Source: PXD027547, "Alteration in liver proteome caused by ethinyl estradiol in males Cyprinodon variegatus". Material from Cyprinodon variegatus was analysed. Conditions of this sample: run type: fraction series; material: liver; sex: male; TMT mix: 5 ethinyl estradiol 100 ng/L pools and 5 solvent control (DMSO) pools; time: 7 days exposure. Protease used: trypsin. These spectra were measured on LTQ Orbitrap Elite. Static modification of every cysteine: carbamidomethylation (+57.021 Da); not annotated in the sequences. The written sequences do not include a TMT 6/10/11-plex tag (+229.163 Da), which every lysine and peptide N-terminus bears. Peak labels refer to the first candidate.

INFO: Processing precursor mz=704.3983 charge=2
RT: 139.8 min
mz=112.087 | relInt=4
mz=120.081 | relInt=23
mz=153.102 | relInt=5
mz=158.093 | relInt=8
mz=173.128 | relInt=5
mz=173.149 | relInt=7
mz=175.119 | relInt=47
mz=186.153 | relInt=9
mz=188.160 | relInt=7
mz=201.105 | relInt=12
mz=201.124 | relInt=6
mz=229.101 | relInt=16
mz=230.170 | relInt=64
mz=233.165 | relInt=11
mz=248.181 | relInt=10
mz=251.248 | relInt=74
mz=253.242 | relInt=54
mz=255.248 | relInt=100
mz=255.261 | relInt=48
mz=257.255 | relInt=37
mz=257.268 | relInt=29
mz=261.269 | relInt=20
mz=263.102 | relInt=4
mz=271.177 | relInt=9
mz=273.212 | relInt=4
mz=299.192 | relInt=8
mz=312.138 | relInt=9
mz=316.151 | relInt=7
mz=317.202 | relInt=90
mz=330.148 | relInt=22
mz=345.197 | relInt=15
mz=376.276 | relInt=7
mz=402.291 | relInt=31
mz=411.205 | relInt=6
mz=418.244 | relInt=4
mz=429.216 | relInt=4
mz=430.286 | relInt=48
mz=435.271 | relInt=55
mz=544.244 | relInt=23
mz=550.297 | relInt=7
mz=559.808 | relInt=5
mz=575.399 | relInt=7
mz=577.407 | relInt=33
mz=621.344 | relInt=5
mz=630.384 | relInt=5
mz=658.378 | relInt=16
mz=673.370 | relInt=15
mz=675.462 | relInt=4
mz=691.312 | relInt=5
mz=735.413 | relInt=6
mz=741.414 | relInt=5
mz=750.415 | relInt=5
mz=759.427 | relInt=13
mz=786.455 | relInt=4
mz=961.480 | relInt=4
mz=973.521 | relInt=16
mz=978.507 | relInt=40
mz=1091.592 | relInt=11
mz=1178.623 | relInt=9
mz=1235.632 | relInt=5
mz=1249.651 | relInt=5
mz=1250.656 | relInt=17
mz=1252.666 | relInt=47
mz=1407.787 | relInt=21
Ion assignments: 112.087 = R-NH3 immonium; 120.081 = F immonium; 158.093 = y1-NH3; 175.119 = y1; 230.170 = tag ion; 271.177 = y2-NH3; 312.138 = internal PMT-H2O; 316.151 = internal TVD; 317.202 = b1; 330.148 = internal PMT; 402.291 = a2; 418.244 = y3-NH3; 429.216 = internal PMTV; 430.286 = b2; 435.271 = y3; 544.244 = internal PMTVD; 550.297 = y4; 630.384 = a4; 658.378 = b4; 691.312 = internal PMTVDF; 741.414 = b5-H2O; 750.415 = y6; 759.427 = b5; 961.480 = y8-NH3; 973.521 = b7; 978.507 = y8; 1091.592 = y9; 1407.787 = precursor
Peptide matches:
#1 SIPMTVDFIR (99%)
Calculated mass: 1406.7795 Da; Bond coverage: 7 of 9; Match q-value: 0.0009; Source protein: Hypoxanthine phosphoribosyltransferase (A0A3Q2G286); Observed mass: 1406.782 Da; Order not shown by the fragments: P3-M4, F8-I9